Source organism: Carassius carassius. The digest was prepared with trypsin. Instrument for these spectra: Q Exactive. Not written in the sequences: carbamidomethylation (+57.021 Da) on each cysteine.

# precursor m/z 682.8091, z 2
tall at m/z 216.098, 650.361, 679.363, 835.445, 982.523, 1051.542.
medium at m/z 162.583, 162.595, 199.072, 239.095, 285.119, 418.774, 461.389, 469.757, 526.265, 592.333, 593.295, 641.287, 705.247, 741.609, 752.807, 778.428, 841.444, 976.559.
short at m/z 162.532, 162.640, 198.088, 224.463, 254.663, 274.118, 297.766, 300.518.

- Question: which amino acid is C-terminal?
  Lysine [K].

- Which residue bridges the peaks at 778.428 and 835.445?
  The gap equals 57.017 and corresponds to glycine (G), which has a residue mass of 57.021.

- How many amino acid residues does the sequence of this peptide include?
  A total of 13 residues.

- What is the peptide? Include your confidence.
  SQS[+79.9663]FGVSSASSIK
Match confidence: high, 99%
Alternative assignments: n/a

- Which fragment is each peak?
  198.088 → b2-H2O
199.072 → b2-NH3
216.098 → b2
285.119 → b3-H3PO4
526.265 → y11-H3PO4 2+
592.333 → y6
679.363 → y7
778.428 → y8
835.445 → y9
982.523 → y10
1051.542 → y11-H3PO4

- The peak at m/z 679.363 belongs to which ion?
  m/z 679.363 corresponds to y7, i.e. the last 7 residues (SSASSIK), charge 1+.

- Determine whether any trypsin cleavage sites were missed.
  Zero missed sites.

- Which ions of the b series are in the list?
  b2.

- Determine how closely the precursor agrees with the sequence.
  From the calculated m/z, 682.8083, an error of +1.2 ppm follows.